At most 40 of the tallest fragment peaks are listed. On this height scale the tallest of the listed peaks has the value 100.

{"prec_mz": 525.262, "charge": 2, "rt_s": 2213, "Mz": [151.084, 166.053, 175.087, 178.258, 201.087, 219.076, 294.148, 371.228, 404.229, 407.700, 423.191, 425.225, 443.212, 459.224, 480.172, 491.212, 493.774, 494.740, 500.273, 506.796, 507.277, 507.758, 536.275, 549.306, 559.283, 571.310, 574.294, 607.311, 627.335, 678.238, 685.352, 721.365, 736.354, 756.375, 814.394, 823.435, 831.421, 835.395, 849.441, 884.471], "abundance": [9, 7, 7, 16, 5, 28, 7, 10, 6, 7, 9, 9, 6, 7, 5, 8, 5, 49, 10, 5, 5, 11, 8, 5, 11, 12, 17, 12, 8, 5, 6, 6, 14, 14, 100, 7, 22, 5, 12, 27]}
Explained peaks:
ion	m/z
y1 +M(ox)	166.053
y2 +K	294.148
y3 +E	423.191
y4 +L	536.275
y5 +A	607.311
y6 +E	736.354
y7 +I	849.441
y7++	425.225
b2 +AE	201.087
b4 +IE	443.212
b6 +AL	627.335
b7 +E	756.375
b8 +K	884.471
y7-H2O	831.421
LEK internal	371.228
Candidates: {"AEIEALEKM(ox)": "high, 99%"}
PTMs: oxidation on M9
Monoisotopic mass: 1048.5111 Da
Cleavages seen: 7 of 8
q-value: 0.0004
Taxon: Homo sapiens
Precursor neutral mass: 1048.509 Da
Order not fixed by the main ion series: A1-E2

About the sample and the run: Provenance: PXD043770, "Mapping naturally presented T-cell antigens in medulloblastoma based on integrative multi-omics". In terms of species, the sample is from Homo sapiens. Experimental condition: material: brain tumor tissue; clinical group: medulloblastoma; extract: HLA class I immunoprecipitation (W6/32). No digest: the peptides were measured without adding a protease. Fragmentation by CID; spectra measured on Orbitrap Fusion Lumos.